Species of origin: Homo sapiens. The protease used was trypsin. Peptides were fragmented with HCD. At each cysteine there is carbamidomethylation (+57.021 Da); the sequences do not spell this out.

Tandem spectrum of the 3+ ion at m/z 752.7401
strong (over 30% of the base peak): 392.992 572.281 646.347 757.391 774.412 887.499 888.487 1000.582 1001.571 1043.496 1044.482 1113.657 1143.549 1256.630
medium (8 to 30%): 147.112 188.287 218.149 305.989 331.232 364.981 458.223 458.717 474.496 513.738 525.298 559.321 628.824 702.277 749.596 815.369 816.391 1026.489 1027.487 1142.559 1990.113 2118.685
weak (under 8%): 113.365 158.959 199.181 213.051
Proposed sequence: IPSN[+0.9840]LSSDTQVLLLQSNNIAK (toss-up, 55%) / IPSNLSSDTQ[+0.9840]VLLLQSNNIAK (toss-up, 45%)
Source protein: Leucine-rich repeat neuronal protein 1 (LRRN1, Q6UXK5); Position in protein: 66-86
Peak annotations (best match):
147.11	y1
218.15	y2
331.23	y3
559.32	y5
646.35	y6
757.39	y7-NH3
774.41	y7
815.37	b8
887.50	y8
1000.58	y9
1026.49	b10-H2O
1027.49	b10-H2O isotope
1044.48	b10
1113.66	y10
1143.55	b11
1256.63	b12